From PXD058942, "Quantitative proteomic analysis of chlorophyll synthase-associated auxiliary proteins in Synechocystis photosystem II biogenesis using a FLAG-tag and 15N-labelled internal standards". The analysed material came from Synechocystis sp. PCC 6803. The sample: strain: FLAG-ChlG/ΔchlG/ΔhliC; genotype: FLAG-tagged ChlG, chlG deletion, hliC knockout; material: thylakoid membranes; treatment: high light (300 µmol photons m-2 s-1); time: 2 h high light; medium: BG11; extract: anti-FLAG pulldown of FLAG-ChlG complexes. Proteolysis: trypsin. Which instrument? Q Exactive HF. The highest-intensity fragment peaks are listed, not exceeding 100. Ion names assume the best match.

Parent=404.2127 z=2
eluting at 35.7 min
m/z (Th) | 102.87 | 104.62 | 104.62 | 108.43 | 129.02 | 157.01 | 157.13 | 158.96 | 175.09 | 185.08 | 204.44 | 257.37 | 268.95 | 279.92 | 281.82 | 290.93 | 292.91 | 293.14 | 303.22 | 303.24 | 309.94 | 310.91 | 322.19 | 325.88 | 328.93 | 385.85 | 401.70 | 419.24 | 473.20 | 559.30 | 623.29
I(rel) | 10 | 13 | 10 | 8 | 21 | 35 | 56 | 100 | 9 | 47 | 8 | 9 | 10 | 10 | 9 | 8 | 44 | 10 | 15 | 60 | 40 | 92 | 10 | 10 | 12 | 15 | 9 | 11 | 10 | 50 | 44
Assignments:
* 157.13 = a2+
* 322.19 = y2+
* 419.24 = y3+
* 559.30 = y5-CH4SO+
* 623.29 = y5+
Interpretation: ALGM(+15.99)PFR [0.98]
Formula: C36H58N10O9S; Mass error: -0.1 ppm; Bond coverage: 3 of 6; Taxon: Synechocystis sp.; Residues whose order the peaks leave open: A1-L2, G3-M4, F6-R7